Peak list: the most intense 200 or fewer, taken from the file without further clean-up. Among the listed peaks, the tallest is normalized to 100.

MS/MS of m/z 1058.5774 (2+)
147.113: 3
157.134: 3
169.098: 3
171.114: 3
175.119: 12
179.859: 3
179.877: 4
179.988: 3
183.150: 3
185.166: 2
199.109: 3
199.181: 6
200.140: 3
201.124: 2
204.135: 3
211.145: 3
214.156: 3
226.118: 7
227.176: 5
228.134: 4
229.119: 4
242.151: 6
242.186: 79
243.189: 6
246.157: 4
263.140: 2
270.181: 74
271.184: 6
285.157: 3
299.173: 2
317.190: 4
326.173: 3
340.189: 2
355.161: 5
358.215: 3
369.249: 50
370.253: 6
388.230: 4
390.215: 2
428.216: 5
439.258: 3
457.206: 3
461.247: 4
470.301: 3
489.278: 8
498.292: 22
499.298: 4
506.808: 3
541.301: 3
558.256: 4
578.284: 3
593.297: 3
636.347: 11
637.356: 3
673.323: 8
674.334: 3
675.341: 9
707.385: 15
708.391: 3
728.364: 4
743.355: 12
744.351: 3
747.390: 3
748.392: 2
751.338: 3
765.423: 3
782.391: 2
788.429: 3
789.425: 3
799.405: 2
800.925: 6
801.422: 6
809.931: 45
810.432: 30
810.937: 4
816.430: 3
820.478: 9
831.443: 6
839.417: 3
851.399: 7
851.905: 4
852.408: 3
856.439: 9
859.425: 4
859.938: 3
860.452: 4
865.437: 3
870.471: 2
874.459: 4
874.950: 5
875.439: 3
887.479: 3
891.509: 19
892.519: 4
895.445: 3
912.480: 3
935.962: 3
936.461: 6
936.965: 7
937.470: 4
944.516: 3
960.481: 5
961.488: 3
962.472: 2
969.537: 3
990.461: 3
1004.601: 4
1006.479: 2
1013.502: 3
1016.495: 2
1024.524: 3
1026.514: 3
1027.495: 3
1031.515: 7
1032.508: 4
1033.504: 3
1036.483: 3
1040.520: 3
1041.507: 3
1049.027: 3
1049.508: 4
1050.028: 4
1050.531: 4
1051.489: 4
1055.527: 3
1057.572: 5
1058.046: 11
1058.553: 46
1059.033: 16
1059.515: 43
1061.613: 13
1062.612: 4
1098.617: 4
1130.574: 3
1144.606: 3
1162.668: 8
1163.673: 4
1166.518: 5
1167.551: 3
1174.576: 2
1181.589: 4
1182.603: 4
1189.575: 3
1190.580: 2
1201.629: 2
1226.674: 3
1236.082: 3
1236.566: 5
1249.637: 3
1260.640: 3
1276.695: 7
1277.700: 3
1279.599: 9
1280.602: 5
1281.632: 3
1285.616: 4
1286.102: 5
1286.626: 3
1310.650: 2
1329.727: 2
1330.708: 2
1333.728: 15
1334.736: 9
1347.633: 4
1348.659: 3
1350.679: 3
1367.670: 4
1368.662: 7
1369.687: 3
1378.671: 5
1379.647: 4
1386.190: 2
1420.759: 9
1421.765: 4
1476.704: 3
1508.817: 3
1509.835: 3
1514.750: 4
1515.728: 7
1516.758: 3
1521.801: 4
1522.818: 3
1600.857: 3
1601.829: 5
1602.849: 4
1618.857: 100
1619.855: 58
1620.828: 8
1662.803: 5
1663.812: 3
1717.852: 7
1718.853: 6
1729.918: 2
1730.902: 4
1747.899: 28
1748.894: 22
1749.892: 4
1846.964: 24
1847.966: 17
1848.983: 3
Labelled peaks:
175.12	y1
246.16	y2
317.19	y3
388.23	y4
489.28	y5
636.35	y6
707.39	y7
820.48	y8
891.51	y9
1004.60	y10
1061.61	y11
1162.67	y12
1276.70	y13
1333.73	y14
1420.76	y15
1521.80	y16
1618.86	y17
809.93	y17^2
1747.90	y18
874.46	y18^2
1846.96	y19
270.18	b2
369.25	b3
498.29	b4
1055.53	b10
1600.86	y17-18
1601.83	y17-17
800.93	y17-18^2
801.42	y17-17^2
865.44	y18-18^2
765.42	b7-18
242.19	a2
470.30	a4
171.11	int. GI
199.11	int. PT
201.12	int. VE-28
229.12	int. VE
242.15	int. GIA
326.17	int. VEP
439.26	int. IVEP
457.21	int. PTSGN
558.26	int. PTSGNT
243.19	a2+i
271.18	b2+i
370.25	b3+i
499.30	b4+i
637.36	y6+i
708.39	y7+i
810.43	y17^2+i
810.94	y17^2+2i
892.52	y9+i
1062.61	y11+i
1163.67	y12+i
1277.70	y13+i
1334.74	y14+i
1421.77	y15+i
1619.86	y17+i
1748.89	y18+i
1749.89	y18+2i
1847.97	y19+i
1848.98	y19+2i
Hits:
- (+57.02)-VIVEPTSGNTGIALAFTAAAR (0.70)
- another sequence or form (0.30)
Measured neutral mass: 2115.140 Da

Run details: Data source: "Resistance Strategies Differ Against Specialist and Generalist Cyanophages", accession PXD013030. Conditions of this sample: organism: Synechococcus; treatment: cyanophage infection. The proteins underwent trypsin digestion. Instrument used: Q Exactive. Fragmentation used: HCD.